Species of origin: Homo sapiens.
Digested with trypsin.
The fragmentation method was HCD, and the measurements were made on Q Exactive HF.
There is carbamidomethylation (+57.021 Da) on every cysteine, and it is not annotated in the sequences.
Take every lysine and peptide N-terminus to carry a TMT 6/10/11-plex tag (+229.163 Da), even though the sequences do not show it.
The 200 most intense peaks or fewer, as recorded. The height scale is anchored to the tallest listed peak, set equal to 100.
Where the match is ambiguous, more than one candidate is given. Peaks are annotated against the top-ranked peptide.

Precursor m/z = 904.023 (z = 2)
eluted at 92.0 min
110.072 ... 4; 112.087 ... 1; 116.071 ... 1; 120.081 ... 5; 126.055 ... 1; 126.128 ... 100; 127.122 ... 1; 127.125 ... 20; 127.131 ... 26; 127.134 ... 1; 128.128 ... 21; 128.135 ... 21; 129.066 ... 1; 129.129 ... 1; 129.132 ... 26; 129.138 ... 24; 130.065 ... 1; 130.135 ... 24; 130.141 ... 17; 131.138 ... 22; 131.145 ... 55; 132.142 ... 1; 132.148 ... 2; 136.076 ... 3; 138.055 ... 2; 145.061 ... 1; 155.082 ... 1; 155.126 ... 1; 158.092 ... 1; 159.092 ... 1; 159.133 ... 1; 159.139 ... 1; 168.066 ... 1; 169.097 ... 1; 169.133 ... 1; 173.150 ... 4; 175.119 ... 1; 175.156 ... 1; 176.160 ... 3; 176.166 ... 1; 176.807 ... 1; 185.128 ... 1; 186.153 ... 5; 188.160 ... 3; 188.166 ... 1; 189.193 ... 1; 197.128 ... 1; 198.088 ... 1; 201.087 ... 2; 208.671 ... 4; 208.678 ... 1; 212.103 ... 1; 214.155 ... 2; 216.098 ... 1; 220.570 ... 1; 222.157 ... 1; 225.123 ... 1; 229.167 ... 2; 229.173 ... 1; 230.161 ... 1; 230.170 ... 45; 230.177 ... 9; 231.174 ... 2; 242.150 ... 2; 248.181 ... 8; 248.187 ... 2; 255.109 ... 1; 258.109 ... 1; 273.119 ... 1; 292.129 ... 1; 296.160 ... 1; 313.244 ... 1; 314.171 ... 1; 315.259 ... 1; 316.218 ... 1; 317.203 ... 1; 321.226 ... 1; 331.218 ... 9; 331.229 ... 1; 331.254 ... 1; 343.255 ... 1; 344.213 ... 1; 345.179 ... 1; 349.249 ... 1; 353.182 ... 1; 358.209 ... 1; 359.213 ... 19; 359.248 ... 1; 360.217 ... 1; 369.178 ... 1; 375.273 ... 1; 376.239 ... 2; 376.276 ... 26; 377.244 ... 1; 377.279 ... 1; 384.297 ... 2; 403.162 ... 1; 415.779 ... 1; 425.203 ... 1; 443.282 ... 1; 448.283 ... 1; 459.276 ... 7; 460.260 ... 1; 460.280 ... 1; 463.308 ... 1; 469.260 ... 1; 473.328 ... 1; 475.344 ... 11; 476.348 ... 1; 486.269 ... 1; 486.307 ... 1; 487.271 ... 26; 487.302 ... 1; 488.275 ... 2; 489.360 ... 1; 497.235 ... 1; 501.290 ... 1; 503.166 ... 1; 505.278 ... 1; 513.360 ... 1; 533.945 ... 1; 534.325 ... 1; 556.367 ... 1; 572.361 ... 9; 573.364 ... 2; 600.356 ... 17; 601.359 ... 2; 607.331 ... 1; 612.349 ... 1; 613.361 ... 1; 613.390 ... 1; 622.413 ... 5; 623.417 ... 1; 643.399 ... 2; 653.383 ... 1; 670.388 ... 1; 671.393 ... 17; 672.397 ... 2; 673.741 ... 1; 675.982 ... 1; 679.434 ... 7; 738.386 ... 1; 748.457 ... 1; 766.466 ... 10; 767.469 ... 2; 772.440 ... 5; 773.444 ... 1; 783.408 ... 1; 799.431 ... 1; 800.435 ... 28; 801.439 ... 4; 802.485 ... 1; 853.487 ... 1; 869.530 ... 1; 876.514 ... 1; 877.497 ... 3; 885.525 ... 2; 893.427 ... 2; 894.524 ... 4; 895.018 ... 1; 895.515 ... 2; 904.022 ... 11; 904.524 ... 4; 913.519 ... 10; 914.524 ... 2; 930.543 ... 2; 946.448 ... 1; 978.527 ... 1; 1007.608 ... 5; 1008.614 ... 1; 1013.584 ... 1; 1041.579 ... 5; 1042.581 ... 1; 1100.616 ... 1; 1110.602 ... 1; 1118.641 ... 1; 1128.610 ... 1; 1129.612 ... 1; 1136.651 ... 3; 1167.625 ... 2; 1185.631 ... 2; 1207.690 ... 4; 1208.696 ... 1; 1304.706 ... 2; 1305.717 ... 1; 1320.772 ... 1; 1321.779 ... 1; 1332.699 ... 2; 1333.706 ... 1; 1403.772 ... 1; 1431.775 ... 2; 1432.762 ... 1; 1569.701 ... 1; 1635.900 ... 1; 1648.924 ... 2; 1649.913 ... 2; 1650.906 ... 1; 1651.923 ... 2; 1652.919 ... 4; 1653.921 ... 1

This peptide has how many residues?
12 amino acid residues.

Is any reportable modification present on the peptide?
No.

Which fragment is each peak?
376.276 [y1], 475.344 [y2], 622.413 [y3], 679.434 [y4], 766.466 [y5], 894.524 [y6], 1007.608 [y7], 1136.651 [y8], 1207.690 [y9], 1320.772 [y10], 359.213 [b1], 487.271 [b2], 600.356 [b3], 671.393 [b4], 800.435 [b5], 913.519 [b6], 1041.579 [b7], 1128.610 [b8], 1185.631 [b9], 1332.699 [b10], 1431.775 [b11], 359.248 [y1-NH3], 748.457 [y5-H2O], 876.514 [y6-H2O], 877.497 [y6-NH3], 1118.641 [y8-H2O], 469.260 [b2-H2O], 653.383 [b4-H2O], 783.408 [b5-NH3], 1110.602 [b8-H2O], 1167.625 [b9-H2O], 331.218 [a1], 459.276 [a2], 572.361 [a3], 643.399 [a4], 772.440 [a5], 885.525 [a6], 1013.584 [a7], 1100.616 [a8], 1304.706 [a10], 1403.772 [a11], 895.515 [precursor-NH3 2+], 904.022 [precursor 2+], 145.061 [int. SG], 185.128 [int. LA], 198.088 [int. QS-H2O], 201.087 [int. AE], 214.155 [int. QL-CO], 216.098 [int. QS], 242.150 [int. QL], 255.109 [int. QSG-H2O], 273.119 [int. QSG], 292.129 [int. SGF], 296.160 [int. LAE-H2O], 314.171 [int. LAE], 120.081 [imm F], 230.170 [cleaved tag], 126.128 [reporter ion], 127.122 [reporter ion], 127.125 [reporter ion], 127.131 [reporter ion], 127.134 [reporter ion], 128.128 [reporter ion], 128.135 [reporter ion], 129.129 [reporter ion], 129.132 [reporter ion], 129.138 [reporter ion], 130.135 [reporter ion], 130.141 [reporter ion], 131.138 [reporter ion], 131.145 [reporter ion], 132.142 [reporter ion 13C], 132.148 [reporter ion 13C], 231.174 [cleaved tag 13C], 360.217 [b1 13C], 377.279 [y1 13C], 460.280 [a2 13C], 476.348 [y2 13C], 488.275 [b2 13C], 573.364 [a3 13C], 601.359 [b3 13C], 623.417 [y3 13C], 672.397 [b4 13C], 767.469 [y5 13C], 773.444 [a5 13C], 801.439 [b5 13C], 904.524 [precursor 2+ 13C], 914.524 [b6 13C], 1008.614 [y7 13C], 1042.581 [b7 13C], 1129.612 [b8 13C], 1208.696 [y9 13C], 1305.717 [a10 13C], 1321.779 [y10 13C], 1333.706 [b10 13C]

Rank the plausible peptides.
  EQLAELQSGFVK: 0.99

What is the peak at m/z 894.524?
The ion y6 gives the peak at m/z 894.524; it corresponds to the last 6 residues (QSGFVK), charge 1+.

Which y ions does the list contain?
y1, y2, y3, y4, y5, y6, y7, y8, y9 and y10.

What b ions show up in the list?
b1, b2, b3, b4, b5, b6, b7, b8, b9, b10 and b11.